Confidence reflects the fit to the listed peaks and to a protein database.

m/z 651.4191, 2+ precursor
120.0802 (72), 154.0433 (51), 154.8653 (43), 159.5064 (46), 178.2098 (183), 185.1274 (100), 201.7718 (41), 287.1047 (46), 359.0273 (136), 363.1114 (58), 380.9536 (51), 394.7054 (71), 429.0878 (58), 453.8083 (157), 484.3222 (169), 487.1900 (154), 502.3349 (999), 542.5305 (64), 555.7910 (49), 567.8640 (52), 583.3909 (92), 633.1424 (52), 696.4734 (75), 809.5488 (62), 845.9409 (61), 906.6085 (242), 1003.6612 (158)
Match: LANPPLLVPVLR (99%)
Mods: none | Calculated monoisotopic mass: 1300.8231 Da | Bond coverage: 6 of 11 | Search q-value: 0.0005 | Source protein: Uracil phosphoribosyltransferase (upp, A0QT32) | Location: 66-77 | Protein's organism: Mycolicibacterium smegmatis | Measured neutral mass: 1300.824 Da
Annotated peaks:
120.0802 72 ?
154.0433 51 ?
154.8653 43 ?
159.5064 46 ?
178.2098 183 ?
185.1274 100 b(2)
201.7718 41 ?
287.1047 46 ?
359.0273 136 ?
363.1114 58 ?
380.9536 51 ?
394.7054 71 ?
429.0878 58 ?
453.8083 157 y(8)^2
484.3222 169 y(4)
487.1900 154 ?
502.3349 999 y(9)^2
542.5305 64 ?
555.7910 49 ?
567.8640 52 ?
583.3909 92 y(5)
633.1424 52 ?
696.4734 75 y(6)
809.5488 62 ?
845.9409 61 ?
906.6085 242 y(8)
1003.6612 158 y(9)

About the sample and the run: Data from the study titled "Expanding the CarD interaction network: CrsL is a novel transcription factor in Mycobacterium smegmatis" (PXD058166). The sample was taken from Mycolicibacterium smegmatis. The sample: material: cells; genotype: CarD-FLAG; treatment: anhydrotetracycline induction; dose: 1 ng/mL anhydrotetracycline; time: stationary phase (24 h); medium: Middlebrook 7H9 with 0.2% glycerol and 0.05% Tween 80; extract: anti-FLAG immunoprecipitation eluate. enzyme=trypsin. Spectra were acquired by HCD fragmentation; the instrument was Orbitrap Fusion Lumos.